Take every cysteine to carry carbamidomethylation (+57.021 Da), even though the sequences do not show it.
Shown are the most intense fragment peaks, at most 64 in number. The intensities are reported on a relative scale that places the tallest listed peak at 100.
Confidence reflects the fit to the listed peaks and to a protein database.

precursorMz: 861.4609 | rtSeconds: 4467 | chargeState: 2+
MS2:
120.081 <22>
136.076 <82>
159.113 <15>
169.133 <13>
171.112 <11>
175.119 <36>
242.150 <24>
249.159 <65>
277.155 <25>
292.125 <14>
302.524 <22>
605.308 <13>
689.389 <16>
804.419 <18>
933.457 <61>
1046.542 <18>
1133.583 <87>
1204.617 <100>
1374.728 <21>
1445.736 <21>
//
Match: IYAGLASIEDTTALQR 0.99
Modified residues: none
Elemental formula: C75H124N20O26
Calculated monoisotopic mass: 1720.8996 Da
Error: +4.5 ppm
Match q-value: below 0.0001
Residues whose order the peaks leave open: I1-Y2, G4-L5, T11-Q15
Assigned peaks:
ion	m/z
y1	175.119
y6	689.389
y7	804.419
y8	933.457
y9	1046.542
y10	1133.583
y11	1204.617
y13	1374.728
y14	1445.736
b2	277.155
a2	249.159
internal GL	171.112
internal LQ	242.150
imm(Y)	136.076

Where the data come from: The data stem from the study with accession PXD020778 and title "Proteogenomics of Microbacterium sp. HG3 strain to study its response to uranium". Sample: Microbacterium sp. Experimental condition: strain: HG3. Protease: trypsin. Data were collected on Q Exactive HF.